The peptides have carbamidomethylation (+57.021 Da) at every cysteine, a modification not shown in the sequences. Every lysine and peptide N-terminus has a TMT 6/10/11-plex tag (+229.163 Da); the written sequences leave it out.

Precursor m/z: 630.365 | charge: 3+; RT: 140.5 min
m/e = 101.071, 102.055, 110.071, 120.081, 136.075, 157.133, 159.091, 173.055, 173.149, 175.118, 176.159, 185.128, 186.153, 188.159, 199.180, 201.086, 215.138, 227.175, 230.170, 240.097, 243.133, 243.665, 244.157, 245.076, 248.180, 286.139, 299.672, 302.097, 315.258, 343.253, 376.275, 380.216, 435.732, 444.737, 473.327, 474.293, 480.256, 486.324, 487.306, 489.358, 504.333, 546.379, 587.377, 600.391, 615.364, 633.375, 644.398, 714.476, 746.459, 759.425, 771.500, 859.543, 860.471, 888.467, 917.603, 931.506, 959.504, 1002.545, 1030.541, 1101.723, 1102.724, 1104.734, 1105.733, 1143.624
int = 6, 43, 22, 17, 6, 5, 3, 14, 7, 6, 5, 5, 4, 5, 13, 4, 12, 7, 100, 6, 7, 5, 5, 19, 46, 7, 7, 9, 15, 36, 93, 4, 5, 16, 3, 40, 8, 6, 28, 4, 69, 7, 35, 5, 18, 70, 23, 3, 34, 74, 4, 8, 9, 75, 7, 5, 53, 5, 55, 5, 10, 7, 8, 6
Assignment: IMLGDEAALLEQK
Confidence: 0.99
PTMs: only the fixed ones
Formula: C78[13C]8H147N17[15N]2O25S
Theoretical neutral mass: 1888.0745 Da
Cleavages seen: 12 of 12
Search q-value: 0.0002
Observed mass: 1888.073 Da
What each peak is: 230.170 = whole tag, 376.275 = y1, 888.467 = b6, 759.425 = b5, 633.375 = y3, 504.333 = y2, 1030.541 = b8, 959.504 = b7, 102.055 = immonium E, 474.293 = b2, 343.253 = b1, 587.377 = b3, 746.459 = y4, 487.306 = y2-17, 644.398 = b4, 245.076 = int. DE, 615.364 = y3-18, 315.258 = a1, 173.055 = int. GD, 199.180 = int. LL-28, 215.138 = int. LE-28, 302.097 = int. GDE, 860.471 = a6, 859.543 = y5, 243.133 = int. LE, 286.139 = int. LGD, 227.175 = int. LL, 1143.624 = b9, 486.324 = y2-18, 101.071 = immonium Q, 1002.545 = a8, 931.506 = a7, 157.133 = int. AL-28, 185.128 = int. AL, 244.157 = y2-17^2, 201.086 = int. EA

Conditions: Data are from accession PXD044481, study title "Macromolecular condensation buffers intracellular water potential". Material from Mus musculus was analysed. Proteins were subjected to digestion with trypsin. Recorded with HCD fragmentation (instrument: Q Exactive).